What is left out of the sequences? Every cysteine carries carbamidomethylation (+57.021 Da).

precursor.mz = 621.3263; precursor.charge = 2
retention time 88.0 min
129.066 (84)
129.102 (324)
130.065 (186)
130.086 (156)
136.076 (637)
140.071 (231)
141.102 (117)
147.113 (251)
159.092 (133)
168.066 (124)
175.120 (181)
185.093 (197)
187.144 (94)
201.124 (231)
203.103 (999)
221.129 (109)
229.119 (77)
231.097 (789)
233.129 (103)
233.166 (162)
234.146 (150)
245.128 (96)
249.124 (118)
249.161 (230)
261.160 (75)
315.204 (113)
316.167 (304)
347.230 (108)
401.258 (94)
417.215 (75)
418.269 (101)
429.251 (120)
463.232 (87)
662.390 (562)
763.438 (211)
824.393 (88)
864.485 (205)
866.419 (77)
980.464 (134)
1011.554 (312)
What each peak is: y1+ +K 147.113 | y2+ +S 234.146 | y3+ +I 347.230 | y4+ +A 418.269 | y6+ +PF 662.390 | y7+ +T 763.438 | y8+ +T 864.485 | y9+ +F 1011.554 | b2+ +TE 231.097 | b7+ 824.393 | y1-H2O+ 129.102 | y1-NH3+ 130.086 | a2+ 203.103 | internal IS 201.124 | internal FT-CO 221.129 | internal PF 245.128 | internal FT 249.124 | internal PFA 316.167 | internal TPFA 417.215 | internal PFAI 429.251
Best candidate: TEFTTPFAISK (near certain)
Modifications: none | Chemical formula: C58H88N12O18 | Explained intensity: 63% | Backbone bonds with an ion: 8 of 10 | Observed mass: 1240.638 Da

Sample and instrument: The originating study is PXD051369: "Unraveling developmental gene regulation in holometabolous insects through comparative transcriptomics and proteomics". Source species: Bombyx mori. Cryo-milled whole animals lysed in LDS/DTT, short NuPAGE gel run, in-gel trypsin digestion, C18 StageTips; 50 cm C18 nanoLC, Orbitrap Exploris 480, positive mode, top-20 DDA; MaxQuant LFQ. The protease here was trypsin. Run on Orbitrap Exploris 480, fragmented with HCD.